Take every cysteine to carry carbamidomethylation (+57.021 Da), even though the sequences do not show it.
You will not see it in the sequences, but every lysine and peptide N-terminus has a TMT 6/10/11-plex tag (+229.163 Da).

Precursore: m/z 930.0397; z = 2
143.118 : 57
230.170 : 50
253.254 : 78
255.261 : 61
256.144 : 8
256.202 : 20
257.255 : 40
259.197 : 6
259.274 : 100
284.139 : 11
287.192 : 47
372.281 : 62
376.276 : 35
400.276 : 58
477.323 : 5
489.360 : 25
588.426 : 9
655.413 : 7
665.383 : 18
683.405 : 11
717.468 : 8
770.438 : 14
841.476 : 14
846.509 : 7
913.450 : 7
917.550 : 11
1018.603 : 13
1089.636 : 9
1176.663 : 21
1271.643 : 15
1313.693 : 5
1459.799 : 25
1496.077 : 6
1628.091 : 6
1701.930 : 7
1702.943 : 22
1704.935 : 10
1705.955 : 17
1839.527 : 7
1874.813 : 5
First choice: GLPWSATAEEVLK, probability 99%
Formula: C80[13C]8H141N17[15N]2O24
Explained intensity: 50%
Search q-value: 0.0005
Organism: Mytilus galloprovincialis
Precursor neutral mass: 1858.065 Da
Order taken from the database: P3-W4
Fragment ions: tag ion (230.170) | int(PW-CO) (256.144) | a1 (259.197) | int(PW) (284.139) | b1 (287.192) | a2 (372.281) | y1 (376.276) | b2 (400.276) | y2 (489.360) | y3 (588.426) | a4 (655.413) | b4 (683.405) | y4 (717.468) | b5 (770.438) | b6 (841.476) | y5 (846.509) | y6 (917.550) | y7 (1018.603) | y8 (1089.636) | y9 (1176.663) | b10 (1271.643) | y11 (1459.799)

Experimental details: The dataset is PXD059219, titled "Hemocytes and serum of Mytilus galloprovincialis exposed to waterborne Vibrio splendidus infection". Species: Mytilus galloprovincialis. Cleavage enzyme: trypsin. These spectra were measured on LTQ Orbitrap Elite.